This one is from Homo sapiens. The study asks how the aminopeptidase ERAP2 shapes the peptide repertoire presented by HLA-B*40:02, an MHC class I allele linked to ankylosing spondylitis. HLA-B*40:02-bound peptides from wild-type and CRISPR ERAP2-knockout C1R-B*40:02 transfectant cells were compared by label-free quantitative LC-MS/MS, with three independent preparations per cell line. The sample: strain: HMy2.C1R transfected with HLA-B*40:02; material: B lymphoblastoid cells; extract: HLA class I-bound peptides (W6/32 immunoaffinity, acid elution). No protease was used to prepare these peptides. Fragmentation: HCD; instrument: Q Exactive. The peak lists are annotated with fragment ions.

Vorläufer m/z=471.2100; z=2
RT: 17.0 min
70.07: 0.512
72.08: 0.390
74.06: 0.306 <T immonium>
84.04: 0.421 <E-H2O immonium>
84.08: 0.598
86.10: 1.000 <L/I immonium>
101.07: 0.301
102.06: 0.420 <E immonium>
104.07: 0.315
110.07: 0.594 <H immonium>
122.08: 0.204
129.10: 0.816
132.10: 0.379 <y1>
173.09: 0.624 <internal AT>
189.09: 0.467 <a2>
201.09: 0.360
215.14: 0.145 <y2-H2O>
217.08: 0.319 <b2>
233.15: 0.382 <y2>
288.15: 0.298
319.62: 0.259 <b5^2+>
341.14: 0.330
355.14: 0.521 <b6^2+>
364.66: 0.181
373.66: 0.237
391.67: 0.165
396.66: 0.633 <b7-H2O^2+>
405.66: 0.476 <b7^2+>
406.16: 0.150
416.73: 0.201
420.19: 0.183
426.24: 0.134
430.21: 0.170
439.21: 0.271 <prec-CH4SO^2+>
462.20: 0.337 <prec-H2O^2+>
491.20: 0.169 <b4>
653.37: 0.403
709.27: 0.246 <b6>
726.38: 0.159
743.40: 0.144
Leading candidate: SEHHM[+15.9949]ATL
Match probability: 99%
Alternatives: nothing close
Molecular formula: C38H60N12O14S
Error: -1.9 ppm
Matched intensity: 56%
Bonds covered: 5 of 7
From protein: E3 ubiquitin-protein ligase UBR4 (UBR4, Q5T4S7)
Taxon: Homo sapiens
Precursor neutral mass: 940.405 Da